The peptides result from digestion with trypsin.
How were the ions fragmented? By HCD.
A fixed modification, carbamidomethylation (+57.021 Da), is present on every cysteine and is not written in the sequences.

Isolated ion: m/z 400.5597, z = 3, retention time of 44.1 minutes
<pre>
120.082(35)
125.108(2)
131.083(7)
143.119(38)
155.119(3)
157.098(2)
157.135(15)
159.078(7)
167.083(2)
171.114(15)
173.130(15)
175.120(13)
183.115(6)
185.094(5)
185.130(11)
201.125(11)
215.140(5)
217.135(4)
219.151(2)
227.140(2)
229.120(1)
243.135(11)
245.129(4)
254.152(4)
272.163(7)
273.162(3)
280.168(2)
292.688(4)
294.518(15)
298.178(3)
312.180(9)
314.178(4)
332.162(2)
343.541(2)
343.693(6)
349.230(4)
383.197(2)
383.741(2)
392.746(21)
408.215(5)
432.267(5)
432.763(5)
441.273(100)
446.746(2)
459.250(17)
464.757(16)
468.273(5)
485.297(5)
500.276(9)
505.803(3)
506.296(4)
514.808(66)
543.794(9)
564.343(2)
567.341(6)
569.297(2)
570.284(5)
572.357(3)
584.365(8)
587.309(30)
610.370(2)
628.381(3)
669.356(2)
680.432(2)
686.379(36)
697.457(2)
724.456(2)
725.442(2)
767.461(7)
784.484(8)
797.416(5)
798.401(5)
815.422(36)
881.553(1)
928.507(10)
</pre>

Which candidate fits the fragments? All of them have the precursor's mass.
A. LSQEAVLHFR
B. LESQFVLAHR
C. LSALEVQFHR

Best fit: C

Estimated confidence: 99%
Interpreted peaks: {"120.082": "immonium F", "173.130": "a2", "175.120": "y1", "183.115": "b2-18", "201.125": "b2", "254.152": "b3-18", "272.163": "b3", "312.180": "y2", "343.693": "y5^2", "408.215": "y6^2", "459.250": "y3", "464.757": "y7^2", "500.276": "y8^2", "543.794": "y9^2", "569.297": "y4-18", "570.284": "y4-17", "587.309": "y4", "669.356": "y5-17", "686.379": "y5", "797.416": "y6-18", "798.401": "y6-17", "815.422": "y6", "928.507": "y7"}